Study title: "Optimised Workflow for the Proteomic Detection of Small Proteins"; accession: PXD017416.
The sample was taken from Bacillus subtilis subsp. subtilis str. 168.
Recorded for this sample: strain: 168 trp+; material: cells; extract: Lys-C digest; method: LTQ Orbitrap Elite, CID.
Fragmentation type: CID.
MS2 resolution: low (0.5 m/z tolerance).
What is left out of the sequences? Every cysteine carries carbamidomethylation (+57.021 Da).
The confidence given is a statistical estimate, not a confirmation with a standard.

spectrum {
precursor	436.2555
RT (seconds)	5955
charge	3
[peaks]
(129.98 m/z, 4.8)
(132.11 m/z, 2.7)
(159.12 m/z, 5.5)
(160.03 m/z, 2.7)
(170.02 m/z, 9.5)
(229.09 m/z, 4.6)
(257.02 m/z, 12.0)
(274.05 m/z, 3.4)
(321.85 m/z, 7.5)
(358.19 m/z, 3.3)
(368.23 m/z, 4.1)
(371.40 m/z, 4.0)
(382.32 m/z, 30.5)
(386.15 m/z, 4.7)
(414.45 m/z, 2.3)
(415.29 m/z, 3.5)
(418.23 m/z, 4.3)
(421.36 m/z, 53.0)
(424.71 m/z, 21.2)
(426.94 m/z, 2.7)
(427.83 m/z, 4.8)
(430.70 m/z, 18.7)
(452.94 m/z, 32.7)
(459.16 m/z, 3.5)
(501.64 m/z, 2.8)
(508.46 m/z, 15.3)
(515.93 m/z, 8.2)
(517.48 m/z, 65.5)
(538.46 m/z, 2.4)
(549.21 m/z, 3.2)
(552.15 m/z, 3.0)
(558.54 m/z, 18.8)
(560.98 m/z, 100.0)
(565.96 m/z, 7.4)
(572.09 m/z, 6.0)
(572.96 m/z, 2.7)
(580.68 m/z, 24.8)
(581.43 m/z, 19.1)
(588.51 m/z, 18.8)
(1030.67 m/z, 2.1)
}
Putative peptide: WSEYVLRLLK (99%)
Monoisotopic mass: 1305.7445 Da | Error: +0.1 ppm | Share of listed intensity explained: 50% | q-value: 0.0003 | Protein match: Surfactin synthase subunit 2 (srfAB, Q04747) | Position in protein: 2493-2502 | Precursor neutral mass: 1305.745 Da
Peak labels: 274.05 b2 | 321.85 y5(2+) | 371.40 y6(2+) | 430.70 precursor-H2O(3+) | 452.94 y7(2+) | 508.46 y8-H2O(2+) | 517.48 y8(2+) | 560.98 y9(2+) | 580.68 b9(2+)